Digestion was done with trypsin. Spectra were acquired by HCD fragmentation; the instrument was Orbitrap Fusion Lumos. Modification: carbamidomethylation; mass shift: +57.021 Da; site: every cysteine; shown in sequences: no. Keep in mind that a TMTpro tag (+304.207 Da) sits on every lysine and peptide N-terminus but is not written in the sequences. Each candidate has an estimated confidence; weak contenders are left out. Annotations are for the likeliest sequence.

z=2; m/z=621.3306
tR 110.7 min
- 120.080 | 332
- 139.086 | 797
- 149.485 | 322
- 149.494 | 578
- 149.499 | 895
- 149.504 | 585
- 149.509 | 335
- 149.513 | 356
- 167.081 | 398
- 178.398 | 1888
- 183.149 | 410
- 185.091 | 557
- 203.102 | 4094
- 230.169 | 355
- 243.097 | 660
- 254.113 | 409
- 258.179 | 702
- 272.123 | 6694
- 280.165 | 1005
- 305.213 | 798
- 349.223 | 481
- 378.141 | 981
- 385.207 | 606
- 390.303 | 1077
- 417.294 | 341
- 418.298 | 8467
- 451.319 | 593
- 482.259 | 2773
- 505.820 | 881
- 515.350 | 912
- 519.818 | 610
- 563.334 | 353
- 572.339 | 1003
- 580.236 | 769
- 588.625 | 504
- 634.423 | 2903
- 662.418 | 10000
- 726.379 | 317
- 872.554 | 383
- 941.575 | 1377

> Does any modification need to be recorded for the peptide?
Yes, record phosphorylation on S6.

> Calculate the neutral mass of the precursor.
It is 1240.647 Da, since (m/z − 1.00728) × 2 gives that value.

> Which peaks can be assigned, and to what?
immonium F 120.080, y2-H2O+ 185.091, y2+ 203.102, y3-H3PO4+ 272.123, whole tag 305.213, internal-PLS[+79.9663] 378.141, y4-H3PO4+ 385.207, a1+ 390.303, b1+ 418.298, y5-H3PO4+ 482.259, b2+ 515.350, parent-H3PO4++ 572.339, y5+ 580.236, a3+ 634.423, b3+ 662.418, y7-H3PO4+ 726.379, b5+ 872.554, b6-H3PO4+ 941.575

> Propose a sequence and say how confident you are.
LPFPLS[+79.9663]PS
ID confidence: 99%

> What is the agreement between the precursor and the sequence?
Referenced to the computed m/z of 621.3287, the error is +3.0 ppm.